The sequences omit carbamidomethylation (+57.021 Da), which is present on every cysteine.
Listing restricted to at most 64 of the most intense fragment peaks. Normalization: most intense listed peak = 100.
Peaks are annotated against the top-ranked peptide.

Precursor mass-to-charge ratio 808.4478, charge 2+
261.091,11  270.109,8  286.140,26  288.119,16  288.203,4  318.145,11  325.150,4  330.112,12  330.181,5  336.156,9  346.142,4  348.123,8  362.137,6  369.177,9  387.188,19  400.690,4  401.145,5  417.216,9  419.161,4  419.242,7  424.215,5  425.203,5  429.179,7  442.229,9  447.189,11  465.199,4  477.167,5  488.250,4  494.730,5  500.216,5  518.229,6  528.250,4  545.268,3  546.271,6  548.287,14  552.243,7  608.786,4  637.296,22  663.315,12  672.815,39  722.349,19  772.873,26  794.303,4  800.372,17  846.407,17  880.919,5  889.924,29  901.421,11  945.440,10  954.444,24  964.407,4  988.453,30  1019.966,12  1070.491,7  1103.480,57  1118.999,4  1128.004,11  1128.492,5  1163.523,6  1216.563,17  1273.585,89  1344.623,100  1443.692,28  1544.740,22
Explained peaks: none
Peptide call: SKEEATQALVAEVLK
Conf.: 0.60
Other candidates: something unlisted, 0.40
Measured neutral mass: 1614.881 Da
Likely interfering peptide: VADTMESFTVAGIDSTHDEMLR (3+, m/z 809.04): b3 286.140, y2 288.203, b4 387.188, y3 419.242, b5 518.229, y4 548.287, y5 663.315, y6 800.372, y7 901.421, y8 988.453, y9 1103.480, y10 1216.563, y11 1273.585, y12 1344.623, y13 1443.692, y14 1544.740

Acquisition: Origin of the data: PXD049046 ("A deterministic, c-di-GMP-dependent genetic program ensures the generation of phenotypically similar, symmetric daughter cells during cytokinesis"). organism=Myxococcus xanthus. The study asks how the diguanylate cyclase DmxA is recruited to the cell division site in Myxococcus xanthus and how its cytokinesis-timed c-di-GMP burst yields phenotypically similar daughter cells. Proximity labelling with miniTurbo-tagged baits (DmxA, FtsK) versus an sfGFP-miniTurbo control was used in cephalexin-treated cells to find divisome partners. Conditions of this sample: material: cells; treatment: biotin 100 µM and cephalexin 35 µg/ml; time: 4 h; medium: 1% CTT liquid medium; extract: streptavidin enrichment of biotinylated proteins, on-bead tryptic digest. Enzyme: trypsin. Precursors were fragmented using HCD; instrument: Orbitrap Exploris 480.